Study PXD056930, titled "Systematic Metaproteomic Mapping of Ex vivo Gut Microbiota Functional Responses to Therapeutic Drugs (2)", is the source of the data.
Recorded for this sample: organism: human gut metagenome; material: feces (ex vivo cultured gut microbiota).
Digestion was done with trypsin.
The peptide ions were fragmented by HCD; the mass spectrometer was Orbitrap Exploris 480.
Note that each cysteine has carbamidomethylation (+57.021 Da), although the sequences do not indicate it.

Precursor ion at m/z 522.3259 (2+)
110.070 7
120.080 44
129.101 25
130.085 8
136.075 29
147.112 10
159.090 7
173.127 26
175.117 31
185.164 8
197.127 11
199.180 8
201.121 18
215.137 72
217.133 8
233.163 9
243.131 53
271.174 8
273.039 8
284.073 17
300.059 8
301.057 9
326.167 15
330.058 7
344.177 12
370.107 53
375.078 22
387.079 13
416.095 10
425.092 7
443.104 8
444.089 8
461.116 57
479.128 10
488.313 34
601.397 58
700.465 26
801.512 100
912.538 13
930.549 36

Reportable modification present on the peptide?
No.

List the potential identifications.
IETVLSLLR
Confidence: 0.99

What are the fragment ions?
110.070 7 none
120.080 44 none
129.101 25 none
130.085 8 none
136.075 29 none
147.112 10 none
159.090 7 none
173.127 26 TV-CO internal
175.117 31 y1
185.164 8 none
197.127 11 none
199.180 8 none
201.121 18 TV internal
215.137 72 a2
217.133 8 none
233.163 9 none
243.131 53 b2
271.174 8 y2-NH3
273.039 8 none
284.073 17 none
300.059 8 none
301.057 9 none
326.167 15 b3-H2O
330.058 7 none
344.177 12 b3
370.107 53 none
375.078 22 none
387.079 13 none
416.095 10 none
425.092 7 none
443.104 8 none
444.089 8 none
461.116 57 none
479.128 10 none
488.313 34 y4
601.397 58 y5
700.465 26 y6
801.512 100 y7
912.538 13 y8-H2O
930.549 36 y8

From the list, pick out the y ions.
y1, y4, y5, y6, y7 and y8.

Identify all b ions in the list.
b2 and b3.

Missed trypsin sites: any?
No missed sites.